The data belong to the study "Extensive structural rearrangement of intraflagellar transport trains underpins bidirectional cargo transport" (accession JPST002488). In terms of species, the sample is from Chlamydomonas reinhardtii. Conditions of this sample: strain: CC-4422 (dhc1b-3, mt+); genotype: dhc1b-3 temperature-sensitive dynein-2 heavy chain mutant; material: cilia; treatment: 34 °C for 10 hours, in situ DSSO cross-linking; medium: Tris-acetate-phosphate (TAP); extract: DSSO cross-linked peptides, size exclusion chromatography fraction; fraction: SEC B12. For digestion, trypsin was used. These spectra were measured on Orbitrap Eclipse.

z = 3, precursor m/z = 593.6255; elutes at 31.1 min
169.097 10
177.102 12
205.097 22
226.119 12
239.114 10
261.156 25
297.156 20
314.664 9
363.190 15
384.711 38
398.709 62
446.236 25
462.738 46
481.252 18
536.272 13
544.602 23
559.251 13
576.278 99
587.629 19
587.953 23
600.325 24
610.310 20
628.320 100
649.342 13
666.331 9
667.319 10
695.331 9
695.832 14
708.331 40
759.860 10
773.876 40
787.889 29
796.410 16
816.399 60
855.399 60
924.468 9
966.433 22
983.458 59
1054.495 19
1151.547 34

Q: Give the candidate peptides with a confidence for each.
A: FGGKTHPAQFDFGQNK
Est. probability: 99%
Also possible: none

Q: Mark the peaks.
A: 628.320 -> b6; 576.278 -> y10^2+; 398.709 -> b8^2+; 855.399 -> y7; 816.399 -> y15^2+; 983.458 -> y8; 462.738 -> b9^2+; 708.331 -> y6; 1151.547 -> y10; 787.889 -> y14^2+; 261.156 -> y2; 446.236 -> y4; 600.325 -> a6; 544.602 -> y15^3+; 587.953 -> parent-NH3^3+; 966.433 -> y8-NH3; 205.097 -> b2; 610.310 -> b6-H2O; 297.156 -> y5^2+; 1054.495 -> y9; 796.410 -> b8; 363.190 -> b7^2+; 695.832 -> b13^2+; 536.272 -> b10^2+; 559.251 -> PAQFD internal; 177.102 -> a2; 239.114 -> TH internal; 759.860 -> b14^2+; 169.097 -> PA internal; 667.319 -> b12^2+; 924.468 -> b9; 314.664 -> b6^2+; 695.331 -> y12^2+